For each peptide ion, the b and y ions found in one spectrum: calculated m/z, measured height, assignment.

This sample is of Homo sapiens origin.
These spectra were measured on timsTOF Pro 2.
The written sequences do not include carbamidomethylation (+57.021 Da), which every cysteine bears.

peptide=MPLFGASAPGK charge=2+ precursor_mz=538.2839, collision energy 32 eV
(342.185, 930) = b(3)
(489.253, 999) = b(4)
(530.293, 439) = y(6)
(587.315, 586) = y(7)
(704.344, 388) = b(7)
(734.383, 517) = y(8)
(847.467, 766) = y(9)
(929.455, 500) = b(10)
(944.520, 612) = y(10)

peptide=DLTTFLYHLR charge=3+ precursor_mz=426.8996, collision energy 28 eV
(425.262, 301) = y(3)
(475.266, 123) = y(7)++
(552.790, 123) = b(9)++
(588.325, 479) = y(4)
(701.409, 999) = y(5)
(848.478, 123) = y(6)
(949.525, 766) = y(7)

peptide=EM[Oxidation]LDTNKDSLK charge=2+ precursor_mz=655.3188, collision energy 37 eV
(260.197, 801) = y(2)
(277.085, 604) = b(2)
(347.229, 999) = y(3)
(390.169, 494) = b(3)
(462.256, 582) = y(4)
(505.196, 670) = b(4)
(704.394, 768) = y(6)
(805.441, 505) = y(7)
(848.382, 274) = b(7)
(920.468, 637) = y(8)
(963.409, 395) = b(8)
(1033.552, 483) = y(9)
(1050.441, 461) = b(9)
(1163.525, 494) = b(10)
(1180.588, 571) = y(10)

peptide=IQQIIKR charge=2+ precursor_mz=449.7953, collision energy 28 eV
(242.150, 478) = b(2)
(416.298, 260) = y(3)
(529.382, 321) = y(4)
(657.441, 999) = y(5)
(785.499, 357) = y(6)

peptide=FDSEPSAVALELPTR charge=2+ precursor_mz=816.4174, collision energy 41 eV
(263.103, 840) = b(2)
(350.135, 999) = b(3)
(373.219, 698) = y(3)
(479.177, 674) = b(4)
(486.303, 428) = y(4)
(615.346, 476) = y(5)
(728.430, 650) = y(6)
(734.299, 619) = b(7)
(799.467, 555) = y(7)
(833.368, 389) = b(8)
(898.536, 166) = y(8)
(904.405, 301) = b(9)
(969.573, 706) = y(9)
(1017.489, 468) = b(10)
(1056.605, 396) = y(10)
(1146.531, 404) = b(11)
(1153.658, 555) = y(11)
(1259.615, 262) = b(12)
(1369.732, 174) = y(13)

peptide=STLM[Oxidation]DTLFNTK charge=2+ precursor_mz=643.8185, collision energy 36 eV
(248.160, 282) = y(2)
(302.171, 390) = b(3)
(362.203, 367) = y(3)
(509.272, 293) = y(4)
(622.356, 356) = y(5)
(723.404, 423) = y(6)
(838.430, 485) = y(7)
(925.434, 282) = b(8)
(985.466, 999) = y(8)
(1098.550, 62) = y(9)
(1199.598, 265) = y(10)

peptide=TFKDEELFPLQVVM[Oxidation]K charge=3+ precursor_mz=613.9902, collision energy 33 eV
(249.123, 659) = b(2)
(294.148, 400) = y(2)
(393.217, 400) = y(3)
(415.744, 777) = y(7)++
(489.278, 903) = y(8)++
(492.285, 548) = y(4)
(620.344, 311) = y(5)
(621.288, 370) = b(5)
(733.428, 555) = y(6)
(750.330, 548) = b(6)
(830.480, 888) = y(7)
(863.415, 999) = b(7)
(977.549, 637) = y(8)
(1010.483, 422) = b(8)

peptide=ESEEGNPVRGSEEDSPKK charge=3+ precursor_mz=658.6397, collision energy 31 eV
(372.261, 422) = y(3)
(459.293, 552) = y(4)
(532.189, 211) = b(5)
(566.783, 966) = y(10)++
(616.318, 569) = y(11)++
(664.844, 918) = y(12)++
(700.800, 593) = b(13)++
(721.865, 569) = y(13)++
(750.376, 999) = y(14)++
(814.897, 357) = y(15)++
(832.405, 268) = y(7)
(879.419, 699) = y(16)++
(922.935, 707) = y(17)++
(976.458, 366) = y(9)

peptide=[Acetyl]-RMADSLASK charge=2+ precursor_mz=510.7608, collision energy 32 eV
(330.159, 131) = b(2)
(505.298, 797) = y(5)
(620.325, 880) = y(6)
(691.362, 999) = y(7)
(822.403, 571) = y(8)